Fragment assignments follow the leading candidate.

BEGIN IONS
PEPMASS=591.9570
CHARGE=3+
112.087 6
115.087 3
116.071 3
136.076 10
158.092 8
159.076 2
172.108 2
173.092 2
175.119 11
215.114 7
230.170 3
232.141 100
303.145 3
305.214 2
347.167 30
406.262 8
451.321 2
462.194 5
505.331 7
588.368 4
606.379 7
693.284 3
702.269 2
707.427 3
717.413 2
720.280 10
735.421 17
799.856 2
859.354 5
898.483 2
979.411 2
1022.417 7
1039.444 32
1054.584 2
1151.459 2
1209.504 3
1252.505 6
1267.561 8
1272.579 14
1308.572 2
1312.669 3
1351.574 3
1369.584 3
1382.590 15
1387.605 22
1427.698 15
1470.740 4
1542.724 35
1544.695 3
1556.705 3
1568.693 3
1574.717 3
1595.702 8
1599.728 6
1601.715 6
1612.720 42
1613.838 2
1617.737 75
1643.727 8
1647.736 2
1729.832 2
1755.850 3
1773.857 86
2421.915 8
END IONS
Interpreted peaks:
  112.09 immonium R-NH3
  136.08 immonium Y
  158.09 y1-NH3
  175.12 y1
  215.11 y2-NH3
  232.14 y2
  305.21 intact tag
  347.17 y3
  406.26 b1
  462.19 y4
  505.33 b2
  588.37 b3-H2O
  606.38 b3
  702.27 y6-H2O
  707.43 a4
  717.41 b4-H2O
  720.28 y6
  735.42 b4
  859.35 y7-NH3
  898.48 b5
  1022.42 y8-NH3
  1039.44 y8
  1054.58 b6
  1151.46 y9-NH3
  1252.51 y10-NH3
  1312.67 b8
  1351.57 y11-NH3
  1427.70 b9
  1542.72 b10
  1773.86 parent
Likeliest peptide: (tmtpro)-TVTEYREEDDGR
Confidence: secure
Modifications: a TMTpro tag on the N-terminus; Elemental formula: C67[13C]7H117N19[15N]2O29; Monoisotopic mass: 1772.8502 Da; Error: -0.6 ppm; Bonds covered: 10 of 11; Organism: Python bivittatus; Residues the ladder does not order: none

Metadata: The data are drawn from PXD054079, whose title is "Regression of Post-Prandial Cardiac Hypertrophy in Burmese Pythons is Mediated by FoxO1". Material from Python bivittatus was analysed. Digest: trypsin. Mass spectrometer used: Q Exactive HF-X. The software merged each recognised isotope cluster into one peak at charge 1.